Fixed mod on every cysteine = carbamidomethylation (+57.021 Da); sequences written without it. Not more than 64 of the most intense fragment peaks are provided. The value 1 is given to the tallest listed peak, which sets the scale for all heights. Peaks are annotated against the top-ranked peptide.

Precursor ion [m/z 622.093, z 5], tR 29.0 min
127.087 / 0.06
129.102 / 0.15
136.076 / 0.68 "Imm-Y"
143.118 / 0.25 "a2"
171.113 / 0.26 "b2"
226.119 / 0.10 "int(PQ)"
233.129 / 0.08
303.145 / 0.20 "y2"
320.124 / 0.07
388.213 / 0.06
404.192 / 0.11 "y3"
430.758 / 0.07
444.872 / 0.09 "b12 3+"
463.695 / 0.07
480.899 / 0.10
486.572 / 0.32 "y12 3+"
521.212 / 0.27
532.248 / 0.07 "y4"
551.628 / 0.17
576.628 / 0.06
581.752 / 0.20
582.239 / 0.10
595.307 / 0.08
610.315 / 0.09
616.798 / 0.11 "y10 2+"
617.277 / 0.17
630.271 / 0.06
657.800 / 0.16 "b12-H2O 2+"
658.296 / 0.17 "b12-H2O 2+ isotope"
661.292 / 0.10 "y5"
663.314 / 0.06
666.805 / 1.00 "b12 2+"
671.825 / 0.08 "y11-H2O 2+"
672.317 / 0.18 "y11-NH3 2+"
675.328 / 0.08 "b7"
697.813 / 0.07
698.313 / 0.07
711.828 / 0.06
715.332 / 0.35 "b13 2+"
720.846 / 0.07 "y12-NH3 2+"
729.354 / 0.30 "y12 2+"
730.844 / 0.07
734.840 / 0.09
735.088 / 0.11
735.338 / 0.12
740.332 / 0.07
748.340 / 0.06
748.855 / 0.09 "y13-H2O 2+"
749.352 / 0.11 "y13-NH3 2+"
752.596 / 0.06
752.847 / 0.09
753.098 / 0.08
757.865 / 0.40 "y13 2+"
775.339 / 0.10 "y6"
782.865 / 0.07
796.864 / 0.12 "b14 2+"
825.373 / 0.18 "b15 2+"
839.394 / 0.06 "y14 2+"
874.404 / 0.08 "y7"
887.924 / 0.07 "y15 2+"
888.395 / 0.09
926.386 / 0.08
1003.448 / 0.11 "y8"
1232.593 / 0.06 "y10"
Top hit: VASSSKDERQEDPYGPQTKEVNEQTHF [99%]
Mods: none | Formula: C131H200N38O50 | Explained intensity: 66% | Bond coverage: 14 of 26 | From protein: NF-kappa-B-repressing factor (NKRF, O15226) | Location: 63-89 | Precursor neutral mass: 3105.429 Da | Residues the ladder does not order: V1-A2, S3-D7, E8-D12, P16-Q17, T18-K19, H26-F27

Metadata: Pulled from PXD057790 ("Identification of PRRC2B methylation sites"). The sample was taken from Homo sapiens. Sample details: strain: HEK 293T; extract: chymotrypsin digest. Cleavage enzyme: chymotrypsin. Which instrument and fragmentation? Q Exactive and HCD.